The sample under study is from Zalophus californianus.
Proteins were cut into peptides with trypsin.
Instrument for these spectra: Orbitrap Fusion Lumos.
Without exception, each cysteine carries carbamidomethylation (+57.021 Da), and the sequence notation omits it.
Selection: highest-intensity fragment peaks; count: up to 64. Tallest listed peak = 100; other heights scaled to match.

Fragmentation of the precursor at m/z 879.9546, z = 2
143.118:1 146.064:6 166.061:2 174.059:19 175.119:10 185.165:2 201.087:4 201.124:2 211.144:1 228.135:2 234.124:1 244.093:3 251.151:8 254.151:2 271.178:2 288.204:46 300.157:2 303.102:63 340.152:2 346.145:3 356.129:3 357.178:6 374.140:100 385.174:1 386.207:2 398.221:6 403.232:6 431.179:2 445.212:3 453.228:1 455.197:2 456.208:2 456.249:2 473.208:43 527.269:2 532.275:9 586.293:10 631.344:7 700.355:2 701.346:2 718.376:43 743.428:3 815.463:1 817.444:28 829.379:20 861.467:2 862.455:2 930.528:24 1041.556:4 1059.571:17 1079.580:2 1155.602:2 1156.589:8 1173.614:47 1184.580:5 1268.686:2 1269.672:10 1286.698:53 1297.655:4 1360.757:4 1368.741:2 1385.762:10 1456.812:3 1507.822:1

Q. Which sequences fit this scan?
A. [Acetyl]-MEAVLNELVSVEDLR
Chance of being right: 99%

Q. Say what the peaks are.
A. y1 +R 175.119 | y2 +L 288.204 | y3 +D 403.232 | y4 +E 532.275 | y5 +V 631.344 | y6 +S 718.376 | y7 +V 817.444 | y8 +L 930.528 | y9 +E 1059.571 | y10 +N 1173.614 | y11 +L 1286.698 | y12 +V 1385.762 | y13 +A 1456.812 | b1 +[Acetyl]-M 174.059 | b2 +E 303.102 | b3 +A 374.140 | b4 +V 473.208 | b5 +L 586.293 | b7 +NE 829.379 | y2-NH3 271.178 | y3-NH3 386.207 | y6-NH3 701.346 | y9-H2O 1041.556 | y10-H2O 1155.602 | y10-NH3 1156.589 | y11-H2O 1268.686 | y11-NH3 1269.672 | y12-NH3 1368.741 | b3-H2O 356.129 | b4-H2O 455.197 | a1 146.064 | a3 346.145 | a4 445.212 | int. EA 201.087 | int. LN 228.135 | int. NE 244.093 | int. EAV 300.157 | int. LNE 357.178 | int. SVED 431.179 | int. VLNE 456.249